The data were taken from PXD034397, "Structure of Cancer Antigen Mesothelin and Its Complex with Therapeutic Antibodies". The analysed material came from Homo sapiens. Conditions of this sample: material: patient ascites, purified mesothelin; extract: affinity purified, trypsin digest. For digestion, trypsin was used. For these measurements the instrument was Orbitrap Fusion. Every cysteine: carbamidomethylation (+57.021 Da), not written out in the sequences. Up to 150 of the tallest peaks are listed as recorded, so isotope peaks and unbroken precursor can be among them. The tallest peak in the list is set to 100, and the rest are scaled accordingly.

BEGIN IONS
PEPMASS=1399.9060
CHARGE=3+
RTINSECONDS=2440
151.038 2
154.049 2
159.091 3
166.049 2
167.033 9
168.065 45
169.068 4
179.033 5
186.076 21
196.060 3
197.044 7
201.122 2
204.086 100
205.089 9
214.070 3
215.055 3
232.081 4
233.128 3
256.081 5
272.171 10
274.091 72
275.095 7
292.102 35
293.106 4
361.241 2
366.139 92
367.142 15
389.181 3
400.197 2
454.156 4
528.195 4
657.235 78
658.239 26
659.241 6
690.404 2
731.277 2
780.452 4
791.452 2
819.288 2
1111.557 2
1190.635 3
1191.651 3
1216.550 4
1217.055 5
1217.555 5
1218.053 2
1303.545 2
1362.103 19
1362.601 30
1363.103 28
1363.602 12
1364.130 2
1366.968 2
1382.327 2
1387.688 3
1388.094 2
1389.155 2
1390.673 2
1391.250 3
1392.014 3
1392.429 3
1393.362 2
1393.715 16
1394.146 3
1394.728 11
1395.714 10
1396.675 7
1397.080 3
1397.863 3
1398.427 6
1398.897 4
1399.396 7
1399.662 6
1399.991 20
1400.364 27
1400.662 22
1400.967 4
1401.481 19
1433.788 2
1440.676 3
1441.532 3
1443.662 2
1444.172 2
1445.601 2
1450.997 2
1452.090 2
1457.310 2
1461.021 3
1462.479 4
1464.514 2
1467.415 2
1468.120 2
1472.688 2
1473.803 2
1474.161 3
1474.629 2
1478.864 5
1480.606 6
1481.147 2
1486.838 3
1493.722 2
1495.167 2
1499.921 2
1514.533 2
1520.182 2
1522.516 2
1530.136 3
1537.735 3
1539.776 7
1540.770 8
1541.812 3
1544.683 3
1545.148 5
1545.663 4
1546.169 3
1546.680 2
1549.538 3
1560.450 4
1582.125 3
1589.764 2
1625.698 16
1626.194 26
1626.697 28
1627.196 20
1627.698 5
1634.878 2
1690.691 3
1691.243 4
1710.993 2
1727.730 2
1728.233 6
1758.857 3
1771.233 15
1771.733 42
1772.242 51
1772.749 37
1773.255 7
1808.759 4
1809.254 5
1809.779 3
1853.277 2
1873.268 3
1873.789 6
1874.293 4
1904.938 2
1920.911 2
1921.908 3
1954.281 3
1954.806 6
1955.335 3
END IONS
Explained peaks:
  690.404 y6
  791.452 y7
  400.197 b3
  168.065 oxonium HexNAc-2H2O
  186.076 oxonium HexNAc-H2O
  204.086 oxonium HexNAc
  274.091 oxonium NeuAc-H2O
  292.102 oxonium NeuAc
  366.139 oxonium HexHexNAc
  528.195 oxonium Hex2HexNAc
  657.235 oxonium HexHexNAcNeuAc
  1190.635 Y0
  1393.715 Y1
  1539.776 Y1+Fuc
  1758.857 Y3
  201.122 VT internal
  159.091 immonium W
  169.068 oxonium HexNAc-2H2O iso1
  205.089 oxonium HexNAc iso1
  275.095 oxonium NeuAc-H2O iso1
  293.106 oxonium NeuAc iso1
  367.142 oxonium HexHexNAc iso1
  658.239 oxonium HexHexNAcNeuAc iso1
  659.241 oxonium HexHexNAcNeuAc iso2
  1394.728 Y1 iso1
  1540.770 Y1+Fuc iso1
Peptide matches:
- WN[Glycan:HexNAc5Hex6Fuc1NeuAc3]VTSLETLK (prob. 90%)
Modified residues: an N-glycan of composition HexNAc5Hex6Fuc1NeuAc3 on N2
Formula: C169H273N21O100
Taxon: Homo sapiens
Residues whose order the peaks leave open: W1-V3, S5-K10